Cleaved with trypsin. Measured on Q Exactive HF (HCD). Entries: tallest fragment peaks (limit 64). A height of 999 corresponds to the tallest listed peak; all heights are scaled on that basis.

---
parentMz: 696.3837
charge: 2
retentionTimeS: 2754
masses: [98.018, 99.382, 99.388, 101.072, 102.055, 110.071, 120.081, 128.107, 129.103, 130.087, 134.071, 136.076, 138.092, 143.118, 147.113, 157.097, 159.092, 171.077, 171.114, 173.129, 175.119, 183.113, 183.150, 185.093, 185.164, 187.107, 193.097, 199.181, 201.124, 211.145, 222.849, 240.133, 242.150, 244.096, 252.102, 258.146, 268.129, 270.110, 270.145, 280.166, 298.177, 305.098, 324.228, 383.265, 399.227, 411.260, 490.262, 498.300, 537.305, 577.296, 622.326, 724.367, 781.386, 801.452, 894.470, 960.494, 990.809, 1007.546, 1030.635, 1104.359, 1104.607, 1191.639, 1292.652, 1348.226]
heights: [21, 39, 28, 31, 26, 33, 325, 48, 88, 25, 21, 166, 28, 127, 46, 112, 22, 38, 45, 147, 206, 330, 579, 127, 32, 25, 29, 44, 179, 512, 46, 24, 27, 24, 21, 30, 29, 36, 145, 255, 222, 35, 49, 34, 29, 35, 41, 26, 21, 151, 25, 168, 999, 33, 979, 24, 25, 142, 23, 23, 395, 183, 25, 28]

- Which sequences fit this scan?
  VTSPIIGFSSVER
Match probability: 99%

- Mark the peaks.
  immonium E: 102.055
immonium F: 120.081
int(IG-CO): 143.118
int(SP-CO): 157.097
int(IG): 171.114
a2: 173.129
y1: 175.119
b2-H2O: 183.113
int(PI-CO): 183.150
int(SP): 185.093
int(SV): 187.107
b2: 201.124
int(PI): 211.145
b3-H2O: 270.145
int(SPI-H2O): 280.166
int(SPI): 298.177
int(PII): 324.228
int(TSPI): 399.227
int(SPII): 411.260
y4: 490.262
y5: 577.296
y6: 724.367
y7: 781.386
y8: 894.470
y9: 1007.546
y10: 1104.607
y11: 1191.639

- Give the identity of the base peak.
  mz=781.386; ion=y7; description=the last 7 residues (GFSSVER), charge 1+

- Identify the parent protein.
  NADP-dependent oxidoreductase domain-containing protein (SMACR_07934, A0A8S8ZDH5), residues 314 to 326.

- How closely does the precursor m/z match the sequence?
  Theoretical m/z = 696.3801, thus error = +5.2 ppm.

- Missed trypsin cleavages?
  Missed sites: 0.